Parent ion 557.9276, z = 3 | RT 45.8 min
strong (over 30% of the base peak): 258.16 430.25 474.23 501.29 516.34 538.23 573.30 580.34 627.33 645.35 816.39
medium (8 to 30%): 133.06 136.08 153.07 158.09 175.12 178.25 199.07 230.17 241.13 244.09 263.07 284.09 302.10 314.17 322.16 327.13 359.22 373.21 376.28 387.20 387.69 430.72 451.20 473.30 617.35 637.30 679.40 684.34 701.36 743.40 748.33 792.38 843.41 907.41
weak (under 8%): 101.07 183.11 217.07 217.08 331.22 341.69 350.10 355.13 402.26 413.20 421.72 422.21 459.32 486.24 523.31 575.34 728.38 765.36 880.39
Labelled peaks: y1 +R = 175.12 | y2 +M[+15.9949] = 322.16 | y3 +E = 451.20 | y4 +S = 538.23 | y5 +V = 637.30 | y6 +Q = 765.36 | y7 +D = 880.39 | b1 +[+229.1629]-E = 359.22 | b2 +A = 430.25 | b3 +A = 501.29 | b5 +GS = 645.35 | b6 +M[+15.9949] = 792.38 | b7 +D = 907.41 | y1-NH3 = 158.09 | y2-CH4SO = 258.16 | y2-NH3(2+) = 153.07 | y3-CH4SO = 387.20 | y4-CH4SO = 474.23 | y5-CH4SO = 573.30 | y6-CH4SO = 701.36 | y6-NH3 = 748.33 | y7-CH4SO = 816.39 | b5-H2O = 627.33 | b6-CH4SO = 728.38 | b7-CH4SO = 843.41 | a1 = 331.22 | a2 = 402.26 | a3 = 473.30 | a5 = 617.35 | int(SE-H2O) = 199.07 | int(SE) = 217.08 | int(DQ) = 244.09 | int(M[+15.9949]D) = 263.07 | int(SM[+15.9949]D) = 350.10 | Q immonium = 101.07 | cleaved tag = 230.17
Assignment: [+229.1629]-EAAGSM[+15.9949]DQVSEM[+15.9949]R, probability 99%
Calculated mass: 1670.7443 Da; Precursor mass error: +10.0 ppm; Share of listed intensity explained: 72%; Bonds covered: 11 of 12; Protein match: 4-hydroxy-tetrahydrodipicolinate synthase (dapA, B8FQY8); Protein's organism: Desulfitobacterium hafniense; Order not shown by the fragments: G4-S5

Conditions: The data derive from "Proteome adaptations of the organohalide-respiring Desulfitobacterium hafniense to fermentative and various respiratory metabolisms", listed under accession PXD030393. Origin (species): Desulfitobacterium hafniense DCB-2. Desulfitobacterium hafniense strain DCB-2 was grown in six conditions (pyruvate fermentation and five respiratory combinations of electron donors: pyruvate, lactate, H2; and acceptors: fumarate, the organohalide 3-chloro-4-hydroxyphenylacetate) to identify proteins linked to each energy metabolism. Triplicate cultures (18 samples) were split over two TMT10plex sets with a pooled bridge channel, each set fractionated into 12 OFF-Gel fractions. Conditions of this sample: strain: DCB-2; material: cells; extract: OFF-Gel peptide fraction; fraction: 01. The digesting enzyme was trypsin. These are HCD spectra acquired on Orbitrap Fusion Lumos.